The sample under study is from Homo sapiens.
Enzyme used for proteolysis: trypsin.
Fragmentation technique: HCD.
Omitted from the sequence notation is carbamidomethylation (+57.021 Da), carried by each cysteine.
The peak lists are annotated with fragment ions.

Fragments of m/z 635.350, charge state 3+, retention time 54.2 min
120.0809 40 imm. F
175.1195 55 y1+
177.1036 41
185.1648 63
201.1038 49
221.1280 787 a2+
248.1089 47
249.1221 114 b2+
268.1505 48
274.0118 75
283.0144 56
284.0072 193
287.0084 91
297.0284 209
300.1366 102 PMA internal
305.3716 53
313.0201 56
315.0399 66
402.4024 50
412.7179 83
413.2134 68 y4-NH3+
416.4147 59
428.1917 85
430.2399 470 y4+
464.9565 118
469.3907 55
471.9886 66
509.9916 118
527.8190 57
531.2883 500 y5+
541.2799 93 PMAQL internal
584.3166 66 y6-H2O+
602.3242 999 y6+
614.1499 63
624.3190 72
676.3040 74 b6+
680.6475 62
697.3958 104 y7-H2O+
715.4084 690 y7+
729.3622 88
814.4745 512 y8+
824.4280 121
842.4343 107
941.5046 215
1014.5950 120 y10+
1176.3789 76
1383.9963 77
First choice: TFPMAQLTSIVIATPGTR
Match confidence: near certain, 99%
Formula: C85H142N22O25S; Backbone bonds with an ion: 9 of 17; Neutral mass: 1903.028 Da